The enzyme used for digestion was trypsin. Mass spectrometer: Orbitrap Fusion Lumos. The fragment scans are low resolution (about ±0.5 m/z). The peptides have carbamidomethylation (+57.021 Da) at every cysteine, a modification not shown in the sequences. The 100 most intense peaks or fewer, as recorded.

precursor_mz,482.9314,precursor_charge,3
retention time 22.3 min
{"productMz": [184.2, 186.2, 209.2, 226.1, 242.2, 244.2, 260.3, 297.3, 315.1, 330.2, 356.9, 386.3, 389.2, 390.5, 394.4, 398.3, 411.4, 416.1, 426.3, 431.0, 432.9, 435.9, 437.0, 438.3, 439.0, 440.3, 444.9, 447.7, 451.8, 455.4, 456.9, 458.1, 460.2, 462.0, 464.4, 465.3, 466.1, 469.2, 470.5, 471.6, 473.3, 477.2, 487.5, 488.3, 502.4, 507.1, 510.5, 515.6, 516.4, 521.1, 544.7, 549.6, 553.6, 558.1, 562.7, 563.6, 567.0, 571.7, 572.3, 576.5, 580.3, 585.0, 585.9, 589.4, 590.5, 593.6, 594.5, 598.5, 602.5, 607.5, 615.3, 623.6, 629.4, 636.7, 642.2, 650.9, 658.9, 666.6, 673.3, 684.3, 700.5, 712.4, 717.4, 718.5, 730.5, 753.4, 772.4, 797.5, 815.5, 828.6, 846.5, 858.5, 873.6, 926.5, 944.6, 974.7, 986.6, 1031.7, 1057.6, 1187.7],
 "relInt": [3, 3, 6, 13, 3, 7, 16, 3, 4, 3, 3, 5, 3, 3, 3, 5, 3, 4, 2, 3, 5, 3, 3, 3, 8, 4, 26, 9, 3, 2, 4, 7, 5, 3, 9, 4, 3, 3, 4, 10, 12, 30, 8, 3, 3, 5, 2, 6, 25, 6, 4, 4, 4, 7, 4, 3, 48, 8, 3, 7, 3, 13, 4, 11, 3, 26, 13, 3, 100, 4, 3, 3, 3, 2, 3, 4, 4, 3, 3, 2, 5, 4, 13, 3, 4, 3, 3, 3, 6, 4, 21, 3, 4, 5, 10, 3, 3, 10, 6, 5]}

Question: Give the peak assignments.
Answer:
ion	m/z
b_2-H2O	226.1
y_2-H2O	242.2
b_2	244.2
y_2	260.3
b_3-H2O	297.3
b_3	315.1
y_3	389.2
b_4-H2O	398.3
y_12^3	444.9
b_9-H2O^2	464.4
b_5 or b_9^2	473.3
prec-H2O^3	477.2
y_4	502.4
y_9^2	516.4
y_10^2	567.0
y_5	589.4
y_5 13C	590.5
y_11-H2O^2	593.6
y_11^2	602.5
b_12^2	650.9
y_6	717.4
y_6 13C	718.5
b_7	730.5
y_7	846.5
b_8	858.5
y_8	974.7
y_9	1031.7
b_11	1187.7

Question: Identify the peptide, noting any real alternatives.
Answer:
1) DKATGKEQSIEIK 0.99